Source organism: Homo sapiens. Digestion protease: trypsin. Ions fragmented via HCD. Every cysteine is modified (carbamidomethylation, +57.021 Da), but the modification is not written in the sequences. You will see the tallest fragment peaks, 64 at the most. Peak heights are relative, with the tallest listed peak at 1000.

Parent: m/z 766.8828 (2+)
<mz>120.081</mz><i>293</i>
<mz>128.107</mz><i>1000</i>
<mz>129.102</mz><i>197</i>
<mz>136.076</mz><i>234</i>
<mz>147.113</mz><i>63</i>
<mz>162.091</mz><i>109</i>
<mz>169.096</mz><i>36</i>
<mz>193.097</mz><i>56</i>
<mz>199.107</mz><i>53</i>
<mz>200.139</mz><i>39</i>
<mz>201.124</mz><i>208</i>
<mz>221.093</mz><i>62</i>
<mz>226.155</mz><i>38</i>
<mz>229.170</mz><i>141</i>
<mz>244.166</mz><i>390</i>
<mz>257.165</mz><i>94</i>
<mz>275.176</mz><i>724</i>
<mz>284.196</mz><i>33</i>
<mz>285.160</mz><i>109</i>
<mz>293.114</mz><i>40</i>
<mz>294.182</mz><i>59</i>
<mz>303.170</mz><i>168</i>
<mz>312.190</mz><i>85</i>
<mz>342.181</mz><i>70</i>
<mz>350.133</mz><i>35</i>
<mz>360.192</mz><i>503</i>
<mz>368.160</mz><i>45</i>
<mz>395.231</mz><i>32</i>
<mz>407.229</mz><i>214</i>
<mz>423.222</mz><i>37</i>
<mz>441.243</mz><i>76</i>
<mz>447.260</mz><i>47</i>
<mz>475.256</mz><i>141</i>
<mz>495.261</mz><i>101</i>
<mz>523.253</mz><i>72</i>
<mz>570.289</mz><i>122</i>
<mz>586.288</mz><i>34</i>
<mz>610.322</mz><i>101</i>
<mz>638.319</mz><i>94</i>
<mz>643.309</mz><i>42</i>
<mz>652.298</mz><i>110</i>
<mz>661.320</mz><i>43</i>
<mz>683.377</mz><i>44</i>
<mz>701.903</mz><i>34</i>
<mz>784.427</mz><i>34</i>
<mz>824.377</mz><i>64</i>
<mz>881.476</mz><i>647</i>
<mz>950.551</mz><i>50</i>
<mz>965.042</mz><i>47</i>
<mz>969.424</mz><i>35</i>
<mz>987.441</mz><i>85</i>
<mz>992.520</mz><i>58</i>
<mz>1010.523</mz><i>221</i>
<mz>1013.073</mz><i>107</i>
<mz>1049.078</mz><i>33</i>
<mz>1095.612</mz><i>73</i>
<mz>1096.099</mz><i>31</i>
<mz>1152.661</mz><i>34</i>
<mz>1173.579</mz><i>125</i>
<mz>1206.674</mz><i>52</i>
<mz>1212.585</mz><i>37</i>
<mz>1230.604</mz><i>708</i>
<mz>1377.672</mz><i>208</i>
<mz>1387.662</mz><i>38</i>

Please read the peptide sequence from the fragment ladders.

In neutral form, the 2+ precursor at m/z 766.8828 has a mass of 1531.751 Da.

Take water plus a proton (19.018) as the start and read the y series from the C-terminus:
y1 147.113: +128.095 = K
y2 244.166: +97.053 = P
y3 407.229: +163.063 = Y
y4 570.289: +163.060 = Y
y5 683.377: +113.088 = L/I
y6 784.427: +101.050 = T
y7 881.476: +97.049 = P
y8 1010.523: +129.047 = E
y9 1173.579: +163.056 = Y
y10 1230.604: +57.025 = G
y11 1377.672: +147.068 = F
The last y ion falls 155.09 short of MH+, which corresponds to L/I with the terminal +42.01

Take a proton (1.007) as the start and read the b series from the N-terminus:
b 303.170: +302.163 = residues left unassigned
b 360.192: +57.022 = G
b 523.253: +163.061 = Y
b 652.298: +129.045 = E

Peptide: (ac)-LFGYEPTIYYPK | calculated mass: 1531.760 Da. Telling L from I takes more than these masses.

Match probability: 99%
Labelled peaks:
128.107	a1
275.176	a2
1230.604	y10
881.476	y7
360.192	b3
244.166	y2
120.081	immonium F
136.076	immonium Y
1010.523	y8
407.229	y3
1377.672	y11
129.102	y1-H2O
303.170	b2
475.256	int(PTIY)
1173.579	y9
570.289	y4
652.298	b5
285.160	b2-H2O
495.261	a4
638.319	int(PTIYY)
312.190	int(PTI)
441.243	y7++
523.253	b4
342.181	b3-H2O
147.113	y1
221.093	int(GY)
294.182	int(PTI-H2O)
193.097	int(GY-CO)
199.107	int(PT)
368.160	int(FGY)
683.377	y5
293.114	int(YE)
226.155	y2-H2O
1212.585	y10-H2O
350.133	int(GYE)
784.427	y6